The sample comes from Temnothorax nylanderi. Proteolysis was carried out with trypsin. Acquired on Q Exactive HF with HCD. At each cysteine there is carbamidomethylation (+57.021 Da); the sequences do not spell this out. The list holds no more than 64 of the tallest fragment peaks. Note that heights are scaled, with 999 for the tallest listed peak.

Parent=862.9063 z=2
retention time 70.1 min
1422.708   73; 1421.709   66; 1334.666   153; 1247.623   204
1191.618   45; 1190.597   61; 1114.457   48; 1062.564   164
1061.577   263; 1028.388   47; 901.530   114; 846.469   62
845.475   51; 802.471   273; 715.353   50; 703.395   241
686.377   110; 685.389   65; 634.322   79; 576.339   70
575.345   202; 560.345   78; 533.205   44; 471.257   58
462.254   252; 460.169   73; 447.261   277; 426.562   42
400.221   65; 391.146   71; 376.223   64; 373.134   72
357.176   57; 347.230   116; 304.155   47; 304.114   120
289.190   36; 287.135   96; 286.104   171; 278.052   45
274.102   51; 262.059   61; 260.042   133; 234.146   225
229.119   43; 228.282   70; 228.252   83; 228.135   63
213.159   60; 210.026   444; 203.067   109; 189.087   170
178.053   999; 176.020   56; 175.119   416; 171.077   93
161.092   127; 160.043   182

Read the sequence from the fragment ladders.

The precursor at m/z 862.9063 with charge 2+ has a neutral mass of 1723.798 Da.

y series, reading in from the C-terminus, initial value water plus a proton (19.018):
y2 234.146: +215.128 = a gap consistent with K + S
y3 347.230: +113.084 = L/I
y4 462.254: +115.024 = D
y5 575.345: +113.091 = L/I
y6 703.395: +128.050 = Q
y7 802.471: +99.076 = V
y8 901.530: +99.059 = V
y9 1061.577: +160.047 = C(+57.02)
y11 1247.623: +186.046 = a gap consistent with A + D, or E + G
y12 1334.666: +87.043 = S
y13 1421.709: +87.043 = S
Last y ion to MH+: 303.10 = residues not identified by this step

Stepping through the b ions from the N-terminus, beginning from a proton (1.007):
b2 189.087: +188.080 = a gap consistent with G + M, or S + T
b3 304.114: +115.027 = D
b4 391.146: +87.032 = S

That gives <188.080>DSS<186.046>CVVQLDL<215.128>; these steps do not settle the rest. L is written for L/I.

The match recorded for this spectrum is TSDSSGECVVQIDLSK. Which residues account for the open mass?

TS weighs 188.080, for the gap of 188.080.
GE weighs 186.064, for the gap of 186.046.
SK weighs 215.127, for the gap of 215.128.
Total: 1723.793 Da calculated, 1723.798 Da from the precursor.

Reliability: very high
Ions assigned:
161.09	a2
171.08	b2-H2O
189.09	b2
203.07	int SD
228.14	int VQ
229.12	int ID
234.15	y2
274.10	int SGE
286.10	b3-H2O
304.11	b3
347.23	y3
357.18	int QID
373.13	b4-H2O
391.15	b4
460.17	b5-H2O
462.25	y4
575.35	y5
685.39	y6-H2O
686.38	y6-NH3
703.40	y6
802.47	y7
901.53	y8
1061.58	y9
1190.60	y10
1247.62	y11
1334.67	y12
1421.71	y13
1422.71	y13 isotope